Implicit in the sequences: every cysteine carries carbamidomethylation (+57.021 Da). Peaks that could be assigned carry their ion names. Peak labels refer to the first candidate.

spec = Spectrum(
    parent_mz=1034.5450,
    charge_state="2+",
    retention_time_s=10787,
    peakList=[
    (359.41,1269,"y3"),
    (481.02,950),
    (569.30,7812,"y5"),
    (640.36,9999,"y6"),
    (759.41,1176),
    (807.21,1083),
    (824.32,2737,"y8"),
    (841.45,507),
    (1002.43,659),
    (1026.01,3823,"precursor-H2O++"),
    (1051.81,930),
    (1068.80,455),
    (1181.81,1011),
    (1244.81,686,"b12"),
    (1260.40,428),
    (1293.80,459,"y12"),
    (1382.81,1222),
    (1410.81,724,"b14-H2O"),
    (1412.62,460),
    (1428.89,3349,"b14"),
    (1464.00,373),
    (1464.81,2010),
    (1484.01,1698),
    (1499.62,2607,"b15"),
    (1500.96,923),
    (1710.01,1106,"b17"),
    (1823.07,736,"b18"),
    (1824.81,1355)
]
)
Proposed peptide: EEMAGGTVILNEIAAPLIAR
Match confidence: fairly high
Modifications: none
Elemental formula: C90H154N24O29S
Share of listed intensity explained: 70%
Backbone bonds with an ion: 6 of 19
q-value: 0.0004
Protein: Oxidoreductase FAD/NAD(P)-binding domain protein (dsmv_1759, S7TY79)
Organism: Desulfococcus multivorans
Order taken from the database: E1-V8, I9-E12, I13-A14, P16-L17, A19-R20

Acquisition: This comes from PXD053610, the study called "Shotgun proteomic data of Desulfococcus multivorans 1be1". The sample is from Desulfococcus multivorans DSM 2059. Proteogenomic study of how Desulfobacteraceae sulfate-reducing bacteria achieve nutritional versatility. Desulfococcus multivorans 1be1 was grown on many single substrates (17 conditions), and whole-cell soluble proteomes from three biological replicates per substrate were profiled by shotgun LC-MS/MS to find substrate-specific and constitutive proteins. Experimental condition: strain: 1be1 (DSM 2059); material: cells; extract: whole-cell lysate, tryptic digest (soluble proteins, shotgun). Digestion enzyme: trypsin. The mass spectrometer was Bruker Daltonics amaZon series. Low-resolution MS/MS; allow 0.5 m/z on fragment masses.